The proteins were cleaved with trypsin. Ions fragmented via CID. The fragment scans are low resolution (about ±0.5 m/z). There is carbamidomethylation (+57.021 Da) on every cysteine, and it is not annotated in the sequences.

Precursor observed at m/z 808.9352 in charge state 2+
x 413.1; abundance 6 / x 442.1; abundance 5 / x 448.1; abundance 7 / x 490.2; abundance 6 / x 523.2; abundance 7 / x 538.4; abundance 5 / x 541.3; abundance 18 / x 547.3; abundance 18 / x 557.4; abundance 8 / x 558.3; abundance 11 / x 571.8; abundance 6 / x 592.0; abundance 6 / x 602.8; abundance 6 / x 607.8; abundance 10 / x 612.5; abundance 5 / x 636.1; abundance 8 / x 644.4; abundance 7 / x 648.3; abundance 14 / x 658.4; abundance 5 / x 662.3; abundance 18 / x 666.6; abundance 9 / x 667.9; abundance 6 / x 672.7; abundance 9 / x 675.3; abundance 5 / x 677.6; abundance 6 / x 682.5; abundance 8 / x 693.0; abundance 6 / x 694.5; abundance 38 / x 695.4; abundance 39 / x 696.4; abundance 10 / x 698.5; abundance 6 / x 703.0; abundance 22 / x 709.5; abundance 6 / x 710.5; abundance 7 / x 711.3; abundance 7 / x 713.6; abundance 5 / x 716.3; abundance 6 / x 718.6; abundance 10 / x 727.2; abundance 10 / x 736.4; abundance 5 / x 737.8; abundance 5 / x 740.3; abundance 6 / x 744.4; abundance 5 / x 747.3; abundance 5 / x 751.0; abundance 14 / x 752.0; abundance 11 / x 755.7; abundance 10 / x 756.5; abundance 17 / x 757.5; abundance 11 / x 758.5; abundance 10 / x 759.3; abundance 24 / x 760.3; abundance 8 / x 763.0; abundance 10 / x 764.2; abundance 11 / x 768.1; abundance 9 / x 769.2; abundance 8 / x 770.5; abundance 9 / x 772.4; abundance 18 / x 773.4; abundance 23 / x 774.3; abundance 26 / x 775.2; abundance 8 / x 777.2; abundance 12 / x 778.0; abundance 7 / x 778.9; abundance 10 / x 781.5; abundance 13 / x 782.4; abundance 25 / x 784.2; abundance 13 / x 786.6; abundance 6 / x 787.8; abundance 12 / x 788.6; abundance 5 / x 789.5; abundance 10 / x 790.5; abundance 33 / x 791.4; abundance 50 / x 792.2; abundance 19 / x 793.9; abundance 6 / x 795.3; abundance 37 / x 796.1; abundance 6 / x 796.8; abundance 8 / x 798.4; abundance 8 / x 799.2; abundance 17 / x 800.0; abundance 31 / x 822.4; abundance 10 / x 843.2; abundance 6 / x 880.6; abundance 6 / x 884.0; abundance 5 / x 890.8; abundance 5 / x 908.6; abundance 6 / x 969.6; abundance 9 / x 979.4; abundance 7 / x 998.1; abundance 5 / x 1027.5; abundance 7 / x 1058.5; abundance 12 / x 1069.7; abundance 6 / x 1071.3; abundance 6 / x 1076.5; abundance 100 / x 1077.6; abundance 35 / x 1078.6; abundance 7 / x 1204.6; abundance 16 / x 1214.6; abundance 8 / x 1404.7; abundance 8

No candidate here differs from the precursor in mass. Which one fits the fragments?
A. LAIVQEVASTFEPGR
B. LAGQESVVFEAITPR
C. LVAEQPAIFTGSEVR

The answer is C, LVAEQPAIFTGSEVR.

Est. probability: 99%
Peak labels: 413.1 b4; 523.2 b5-H2O; 541.3 b5; 547.3 y5; 602.8 y11++; 648.3 y6; 703.0 y13++; 709.5 b7; 795.3 y7; 800.0 p-H2O++; 822.4 b8; 908.6 y8; 969.6 b9; 979.4 y9; 1058.5 y10-H2O; 1076.5 y10; 1077.6 y10 M+1; 1204.6 y11; 1214.6 b12; 1404.7 y13